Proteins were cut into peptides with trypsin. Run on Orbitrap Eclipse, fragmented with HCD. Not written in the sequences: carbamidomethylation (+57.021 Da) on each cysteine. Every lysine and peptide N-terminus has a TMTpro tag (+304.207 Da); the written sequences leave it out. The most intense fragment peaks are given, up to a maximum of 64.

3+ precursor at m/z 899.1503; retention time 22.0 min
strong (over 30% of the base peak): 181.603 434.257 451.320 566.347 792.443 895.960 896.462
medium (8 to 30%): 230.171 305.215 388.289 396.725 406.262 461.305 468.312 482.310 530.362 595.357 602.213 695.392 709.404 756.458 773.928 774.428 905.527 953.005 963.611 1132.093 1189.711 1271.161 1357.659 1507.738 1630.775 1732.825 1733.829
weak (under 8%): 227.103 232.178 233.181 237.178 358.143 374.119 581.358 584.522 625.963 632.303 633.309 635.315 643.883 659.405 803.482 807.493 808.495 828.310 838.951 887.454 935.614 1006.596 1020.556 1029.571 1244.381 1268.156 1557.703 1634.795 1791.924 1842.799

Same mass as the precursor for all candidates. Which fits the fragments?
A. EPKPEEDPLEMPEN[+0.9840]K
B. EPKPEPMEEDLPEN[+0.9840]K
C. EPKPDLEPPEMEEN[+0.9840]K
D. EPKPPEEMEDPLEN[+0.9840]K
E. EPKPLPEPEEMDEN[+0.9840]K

Select B (EPKPEPMEEDLPEN[+0.9840]K). Matches (b and y ions) = 11 for A, 17 for B, 8 for C, 12 for D and 7 for E.

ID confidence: 0.99
Ion assignments: 227.103 (int(PE)), 305.215 (whole tag), 358.143 (int(EPM)), 374.119 (int(EED)), 396.725 (y4²⁺), 406.262 (a1), 434.257 (b1), 451.320 (y1), 482.310 (b3²⁺), 530.362 (int(PK)), 566.347 (y2), 595.357 (b5²⁺), 602.213 (int(PMEED)), 643.883 (b6²⁺), 659.405 (int(KPE)), 695.392 (y3), 709.404 (b7²⁺), 756.458 (int(PKPE)), 773.928 (b8²⁺), 774.428 (y4-H2O), 792.443 (y4), 887.454 (b10-NH3²⁺), 895.960 (b10²⁺), 896.462 (b10²⁺ isotope), 905.527 (y5), 935.614 (a3), 963.611 (b3), 1020.556 (y6), 1189.711 (b5), 1732.825 (y12), 1733.829 (y12 isotope)